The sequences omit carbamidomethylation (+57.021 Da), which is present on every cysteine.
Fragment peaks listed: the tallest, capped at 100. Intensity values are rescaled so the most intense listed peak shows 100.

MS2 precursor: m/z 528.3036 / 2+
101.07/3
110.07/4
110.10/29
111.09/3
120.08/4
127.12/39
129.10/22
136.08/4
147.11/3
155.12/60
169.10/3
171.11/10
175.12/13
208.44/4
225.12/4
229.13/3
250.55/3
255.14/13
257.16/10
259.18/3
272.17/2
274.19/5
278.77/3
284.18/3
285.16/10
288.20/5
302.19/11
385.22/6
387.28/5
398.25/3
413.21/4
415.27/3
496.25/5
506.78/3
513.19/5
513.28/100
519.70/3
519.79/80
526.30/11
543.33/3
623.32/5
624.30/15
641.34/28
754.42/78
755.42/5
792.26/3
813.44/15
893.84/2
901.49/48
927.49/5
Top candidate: (+26)-KFLQPGSPR (confidence 90%)
PTMs: an acetaldehyde adduct on the N-terminus
Calculated mass: 1054.5924 Da
Mass error: +0.3 ppm
Intensity explained: 76%
Cleavages seen: 6 of 8
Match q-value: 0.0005
Stretches of unproven order: P5-S7
Identified fragments: y5 = 513.28, p-17^2 = 519.79, y7 = 754.42, b1 = 155.12, y8 = 901.49, a1 = 127.12, y6 = 641.34, y6-17 = 624.30, y2-17 = 255.14, y1 = 175.12, b2 = 302.19, b4-17 = 526.30, b2-17 = 285.16, a3 = 387.28, y5-17 = 496.25, a2 = 274.19, Imm-F = 120.08, b4 = 543.33, b3 = 415.27, Imm-Q = 101.07, b2-18 = 284.18, y2 = 272.17

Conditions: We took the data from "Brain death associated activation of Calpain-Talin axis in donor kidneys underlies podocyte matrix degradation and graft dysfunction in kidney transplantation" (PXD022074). Taxonomy: Homo sapiens. Sample conditions: run type: fraction series; material: kidney cortex biopsy, pooled; fraction: gel slice 19. Proteolytic enzyme: trypsin. Instrument | Q Exactive HF.